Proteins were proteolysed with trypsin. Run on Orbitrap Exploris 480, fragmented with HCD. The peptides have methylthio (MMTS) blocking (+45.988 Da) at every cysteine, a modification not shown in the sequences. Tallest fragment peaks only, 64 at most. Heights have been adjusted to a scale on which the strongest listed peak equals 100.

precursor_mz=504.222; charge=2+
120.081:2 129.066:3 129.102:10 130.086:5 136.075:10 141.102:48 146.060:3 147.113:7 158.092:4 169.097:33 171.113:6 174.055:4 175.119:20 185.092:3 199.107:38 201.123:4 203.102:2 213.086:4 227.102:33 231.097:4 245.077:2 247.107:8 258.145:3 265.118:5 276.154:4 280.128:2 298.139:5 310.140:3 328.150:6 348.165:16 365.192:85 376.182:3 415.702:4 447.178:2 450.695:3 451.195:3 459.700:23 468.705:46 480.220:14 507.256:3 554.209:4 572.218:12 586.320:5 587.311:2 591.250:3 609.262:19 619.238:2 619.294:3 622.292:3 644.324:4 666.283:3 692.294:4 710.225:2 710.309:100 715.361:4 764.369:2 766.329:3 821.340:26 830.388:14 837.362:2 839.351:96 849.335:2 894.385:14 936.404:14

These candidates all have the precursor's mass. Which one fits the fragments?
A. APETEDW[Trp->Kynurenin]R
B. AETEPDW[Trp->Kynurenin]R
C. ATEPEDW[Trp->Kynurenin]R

It is A, APETEDW[Trp->Kynurenin]R. The matched b and y ions number 10 for A, 5 for B and 6 for C.

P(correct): 90%
Peak labels:
175.119: y1
365.192: y2
480.220: y3
609.262: y4
710.309: y5
839.351: y6
936.404: y7
468.705: y7^2
169.097: b2
298.139: b3
158.092: y1-NH3
348.165: y2-NH3
591.250: y4-H2O
692.294: y5-H2O
821.340: y6-H2O
459.700: y7-H2O^2
280.128: b3-H2O
141.102: a2
199.107: int PE-CO
203.102: int ET-CO
213.086: int ET-H2O
227.102: int PE
231.097: int ET
245.077: int ED
310.140: int PET-H2O
328.150: int PET
572.218: int PETED